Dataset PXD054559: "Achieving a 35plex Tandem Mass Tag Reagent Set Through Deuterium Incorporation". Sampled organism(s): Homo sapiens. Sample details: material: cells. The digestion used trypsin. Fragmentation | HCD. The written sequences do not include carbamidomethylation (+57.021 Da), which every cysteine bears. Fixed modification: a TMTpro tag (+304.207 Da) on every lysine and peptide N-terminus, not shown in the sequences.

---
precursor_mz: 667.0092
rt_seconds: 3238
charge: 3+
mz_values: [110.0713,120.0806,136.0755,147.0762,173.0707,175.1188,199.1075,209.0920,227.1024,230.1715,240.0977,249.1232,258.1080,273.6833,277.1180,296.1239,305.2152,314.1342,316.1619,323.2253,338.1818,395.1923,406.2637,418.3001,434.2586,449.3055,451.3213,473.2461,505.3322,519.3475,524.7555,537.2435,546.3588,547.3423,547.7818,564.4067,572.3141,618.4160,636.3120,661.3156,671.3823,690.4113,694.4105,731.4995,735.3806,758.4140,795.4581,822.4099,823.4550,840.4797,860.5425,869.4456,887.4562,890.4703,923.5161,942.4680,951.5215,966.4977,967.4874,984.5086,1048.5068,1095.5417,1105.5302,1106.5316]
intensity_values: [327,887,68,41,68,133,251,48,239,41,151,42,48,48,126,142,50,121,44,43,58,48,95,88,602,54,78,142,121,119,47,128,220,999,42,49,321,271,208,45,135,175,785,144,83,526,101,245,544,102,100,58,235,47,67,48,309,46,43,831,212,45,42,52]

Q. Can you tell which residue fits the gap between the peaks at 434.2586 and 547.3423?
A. The step is 113.0837; leucine or isoleucine (L/I) has residue mass 113.0841 and matches it.

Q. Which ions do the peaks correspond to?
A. y1 (175.1188) | y4 (537.2435) | y5 (636.3120) | y6 (735.3806) | y7 (822.4099) | y9 (1048.5068) | y9++ (524.7555) | b1 (434.2586) | b2 (547.3423) | b3 (694.4105) | b4 (823.4550) | b5 (951.5215) | y4-CH4SO (473.2461) | y5-CH4SO (572.3141) | y6-CH4SO (671.3823) | y7-CH4SO (758.4140) | y8-CH4SO (887.4562) | y9-CH4SO (984.5086) | a1 (406.2637) | a2 (519.3475) | a4 (795.4581) | a5 (923.5161) | int PE-CO (199.1075) | int PE-H2O (209.0920) | int PE (227.1024) | int EQ-H2O (240.0977) | int FE-CO (249.1232) | int EQ (258.1080) | int FE (277.1180) | int PES-H2O (296.1239) | int PES (314.1342) | F immonium (120.0806) | whole tag (305.2152)

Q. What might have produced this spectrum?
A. EIFEQPESVVNTM(+15.99)R
ID confidence: 99%